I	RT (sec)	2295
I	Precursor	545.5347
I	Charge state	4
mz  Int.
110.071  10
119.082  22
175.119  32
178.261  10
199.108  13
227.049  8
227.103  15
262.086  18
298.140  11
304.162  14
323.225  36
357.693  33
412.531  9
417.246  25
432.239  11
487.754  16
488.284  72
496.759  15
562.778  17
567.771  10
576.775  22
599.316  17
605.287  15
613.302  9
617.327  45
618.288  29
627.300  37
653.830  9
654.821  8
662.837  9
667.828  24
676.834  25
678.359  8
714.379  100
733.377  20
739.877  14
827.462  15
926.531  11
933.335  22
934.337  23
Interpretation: [TMTpro]-TC[Carbamidomethyl]AYTNHTVLPEALER 0.99
Modified residues: a TMTpro tag on the N-terminus and carbamidomethylation on C2
Molecular formula: C88[13C]7H152N24[15N]2O30S
Calculated mass: 2178.1064 Da
Error: +1.5 ppm
Intensity explained: 68%
Backbone bonds with an ion: 9 of 15
Order not fixed by the main ion series: T1-H7
Marked peaks:
mz,ion
175.119,y1+
304.162,y2+
417.246,y3+
488.284,y4+
617.327,y5+
714.379,y6+
357.693,y6++
827.462,y7+
926.531,y8+
576.775,b7++
627.300,b8++
676.834,b9++
733.377,b10++
599.316,y5-H2O+
567.771,b7-H2O++
618.288,b8-H2O++
667.828,b9-H2O++
199.108,internal PE-CO
227.103,internal PE
298.140,internal PEA
110.071,H immonium

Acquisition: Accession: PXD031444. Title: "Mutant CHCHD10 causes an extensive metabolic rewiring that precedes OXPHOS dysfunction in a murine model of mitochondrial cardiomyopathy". Organism: Mus musculus. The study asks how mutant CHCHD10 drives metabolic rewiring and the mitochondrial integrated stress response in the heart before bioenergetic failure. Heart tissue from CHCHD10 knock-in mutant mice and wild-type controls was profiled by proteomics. The sample: material: heart. Proteins were proteolysed with trypsin. Acquired on Orbitrap Fusion Lumos with HCD.